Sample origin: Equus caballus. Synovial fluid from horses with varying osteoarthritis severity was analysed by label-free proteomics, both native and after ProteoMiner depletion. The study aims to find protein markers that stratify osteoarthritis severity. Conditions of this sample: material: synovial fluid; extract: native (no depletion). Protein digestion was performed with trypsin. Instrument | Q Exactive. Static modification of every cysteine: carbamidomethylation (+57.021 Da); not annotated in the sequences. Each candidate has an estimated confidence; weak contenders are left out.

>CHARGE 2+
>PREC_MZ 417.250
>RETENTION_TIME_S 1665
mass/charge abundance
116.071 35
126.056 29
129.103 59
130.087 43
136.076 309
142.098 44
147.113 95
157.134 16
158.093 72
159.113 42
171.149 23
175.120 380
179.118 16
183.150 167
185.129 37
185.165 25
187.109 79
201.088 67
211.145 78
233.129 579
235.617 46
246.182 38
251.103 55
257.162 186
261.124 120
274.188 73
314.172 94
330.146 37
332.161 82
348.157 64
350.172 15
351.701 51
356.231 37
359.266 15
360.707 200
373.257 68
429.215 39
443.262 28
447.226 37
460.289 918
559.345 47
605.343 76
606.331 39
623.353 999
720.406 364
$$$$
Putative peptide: LPYSVVR [about even, 50%]; IPYSVVR [about even, 50%]
The sequence fits with Ile and with Leu.
Neutral mass: 832.485 Da
Interpreted peaks (best match): y(5) = 623.353, y(4) = 460.289, int(PY-28) = 233.129, y(1) = 175.120, y(6) = 720.406, imm Y = 136.076, y(6)^2 = 360.707, y(2)-17 = 257.162, a(2) = 183.150, int(PY) = 261.124, int(YSV-18) = 332.161, int(SV) = 187.109, b(2) = 211.145, y(5)-18 = 605.343, y(2) = 274.188, y(1)-17 = 158.093, y(3) = 373.257, int(PYS) = 348.157, int(YS) = 251.103, y(6)-18^2 = 351.701, int(SV-28) = 159.113, y(5)-17 = 606.331, int(PYSV) = 447.226, y(3)-17 = 356.231, int(PYS-18) = 330.146, y(4)-17 = 443.262, int(YSV) = 350.172